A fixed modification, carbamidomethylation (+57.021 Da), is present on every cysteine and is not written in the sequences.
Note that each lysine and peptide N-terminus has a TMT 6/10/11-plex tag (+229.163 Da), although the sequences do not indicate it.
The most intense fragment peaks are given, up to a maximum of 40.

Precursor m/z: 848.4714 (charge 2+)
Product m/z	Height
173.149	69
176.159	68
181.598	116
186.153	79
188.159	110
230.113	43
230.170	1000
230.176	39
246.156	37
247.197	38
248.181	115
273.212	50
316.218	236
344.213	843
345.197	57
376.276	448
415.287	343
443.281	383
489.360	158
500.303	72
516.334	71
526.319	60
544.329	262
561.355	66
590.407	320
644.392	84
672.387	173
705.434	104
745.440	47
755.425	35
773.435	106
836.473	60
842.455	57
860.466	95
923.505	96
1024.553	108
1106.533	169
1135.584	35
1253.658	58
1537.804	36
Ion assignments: 230.170 whole tag, 344.213 b1, 376.276 y1, 443.281 b2, 415.287 a2, 590.407 y3, 544.329 b3, 316.218 a1, 672.387 b4, 1106.533 b8, 489.360 y2, 1024.553 y7, 773.435 b5, 705.434 y4, 923.505 y6, 860.466 b6, 644.392 a4, 516.334 a3, 526.319 b3-18, 836.473 y5, 1253.658 y9, 842.455 b6-18, 745.440 a5, 230.113 internal-TQ, 1135.584 y8-17, 755.425 b5-18
Sequences that fit:
#1 NVTQTSMDTLK (0.99)
Modified residues: only the fixed ones
Formula: C66[13C]8H128N16[15N]2O24S
Calculated mass: 1694.9279 Da
Share of listed intensity explained: 85%
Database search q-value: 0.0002
Neutral mass: 1694.928 Da
Order not shown by the fragments: none

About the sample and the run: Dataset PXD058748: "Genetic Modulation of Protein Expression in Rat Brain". organism=Rattus norvegicus. Experimental condition: material: whole brain. The proteins underwent trypsin digestion. Precursors were fragmented using HCD; instrument: Orbitrap Fusion.